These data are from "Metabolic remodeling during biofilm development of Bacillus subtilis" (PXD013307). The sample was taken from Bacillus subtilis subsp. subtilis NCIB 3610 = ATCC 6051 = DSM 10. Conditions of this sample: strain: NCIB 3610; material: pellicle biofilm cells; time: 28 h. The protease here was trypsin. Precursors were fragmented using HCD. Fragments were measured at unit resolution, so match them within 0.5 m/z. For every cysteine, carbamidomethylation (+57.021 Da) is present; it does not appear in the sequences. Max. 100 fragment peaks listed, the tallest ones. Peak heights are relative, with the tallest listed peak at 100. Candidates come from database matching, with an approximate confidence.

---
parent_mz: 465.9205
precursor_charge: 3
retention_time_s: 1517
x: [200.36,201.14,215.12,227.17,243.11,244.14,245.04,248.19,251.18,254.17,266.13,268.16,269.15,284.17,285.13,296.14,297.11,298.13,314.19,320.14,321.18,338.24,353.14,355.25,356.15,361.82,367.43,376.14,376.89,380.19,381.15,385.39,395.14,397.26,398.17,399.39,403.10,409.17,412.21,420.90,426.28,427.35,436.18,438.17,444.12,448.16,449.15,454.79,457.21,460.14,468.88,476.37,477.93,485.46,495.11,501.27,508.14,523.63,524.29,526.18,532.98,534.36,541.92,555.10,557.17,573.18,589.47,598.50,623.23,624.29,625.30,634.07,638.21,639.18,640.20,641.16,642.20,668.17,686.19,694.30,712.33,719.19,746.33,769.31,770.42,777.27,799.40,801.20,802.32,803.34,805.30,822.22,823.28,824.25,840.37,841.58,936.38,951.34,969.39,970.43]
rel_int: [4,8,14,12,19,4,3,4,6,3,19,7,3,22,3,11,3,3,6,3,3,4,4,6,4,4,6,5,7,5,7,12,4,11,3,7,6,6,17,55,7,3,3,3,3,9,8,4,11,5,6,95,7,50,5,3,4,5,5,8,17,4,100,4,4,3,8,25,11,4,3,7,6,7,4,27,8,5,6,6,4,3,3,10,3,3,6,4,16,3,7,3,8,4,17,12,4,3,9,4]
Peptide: EALLEAKDEIHK
Reliability: 99%
Elemental formula: C61H102N16O21
Monoisotopic mass: 1394.7405 Da
Matched intensity: 53%
Bonds covered: 9 of 11
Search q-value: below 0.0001
Measured neutral mass: 1394.740 Da
Annotation:
| m/z | ion |
|---|---|
| 284.17 | y2 +HK |
| 397.26 | y3 +I |
| 526.18 | y4 +E |
| 641.16 | y5 +D |
| 769.31 | y6 +K |
| 385.39 | y6++ |
| 840.37 | y7 +A |
| 420.90 | y7++ |
| 969.39 | y8 +E |
| 485.46 | y8++ |
| 541.92 | y9++ +L |
| 598.50 | y10++ +L |
| 266.13 | y2-H2O |
| 623.23 | y5-H2O |
| 476.37 | y8-H2O++ |
| 296.14 | b3-H2O |
| 409.17 | b4-H2O |
| 398.17 | y3 isotope |
| 624.29 | y5-H2O isotope |
| 642.20 | y5 isotope |
| 770.42 | y6 isotope |
| 970.43 | y8 isotope |